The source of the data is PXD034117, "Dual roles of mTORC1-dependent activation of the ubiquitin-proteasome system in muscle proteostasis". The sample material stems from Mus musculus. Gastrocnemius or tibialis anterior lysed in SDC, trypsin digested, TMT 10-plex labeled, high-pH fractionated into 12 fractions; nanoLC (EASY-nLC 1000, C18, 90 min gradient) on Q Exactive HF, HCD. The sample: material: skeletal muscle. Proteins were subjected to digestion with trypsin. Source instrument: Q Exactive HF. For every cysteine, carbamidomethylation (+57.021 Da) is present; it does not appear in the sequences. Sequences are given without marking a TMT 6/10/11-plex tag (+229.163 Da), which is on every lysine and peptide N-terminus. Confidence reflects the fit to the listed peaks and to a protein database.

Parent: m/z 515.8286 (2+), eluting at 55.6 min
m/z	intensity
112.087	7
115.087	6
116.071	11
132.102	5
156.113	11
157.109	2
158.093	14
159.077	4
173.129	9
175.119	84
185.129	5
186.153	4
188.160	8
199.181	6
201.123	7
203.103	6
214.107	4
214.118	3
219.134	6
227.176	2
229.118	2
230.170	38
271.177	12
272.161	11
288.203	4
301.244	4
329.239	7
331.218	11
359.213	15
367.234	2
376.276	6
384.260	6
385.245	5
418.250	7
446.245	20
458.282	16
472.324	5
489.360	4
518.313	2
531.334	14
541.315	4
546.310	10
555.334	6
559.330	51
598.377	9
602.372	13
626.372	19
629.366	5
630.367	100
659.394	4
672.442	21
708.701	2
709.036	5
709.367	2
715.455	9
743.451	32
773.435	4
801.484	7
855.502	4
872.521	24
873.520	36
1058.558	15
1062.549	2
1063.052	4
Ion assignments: [(175.119, "y1"), (288.203, "y2"), (472.324, "y4"), (672.442, "y6"), (359.213, "b1"), (446.245, "b2"), (559.330, "b3"), (630.367, "b4"), (743.451, "b5"), (157.109, "y1-H2O"), (158.093, "y1-NH3"), (271.177, "y2-NH3"), (384.260, "y3-NH3"), (541.315, "b3-H2O"), (331.218, "a1"), (418.250, "a2"), (531.334, "a3"), (602.372, "a4"), (715.455, "a5"), (173.129, "int. SL-CO"), (185.129, "int. LA"), (199.181, "int. LL-CO"), (201.123, "int. SL"), (227.176, "int. LL"), (272.161, "int. SLA"), (385.245, "int. SLAL"), (112.087, "immonium R-NH3"), (230.170, "cleaved tag")]
Rank 1: ESLALLR - firm, 98%
Chemical formula: C43[13C]4H84N11[15N]O13; Intensity explained: 66%; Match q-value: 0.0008; Neutral mass: 1029.643 Da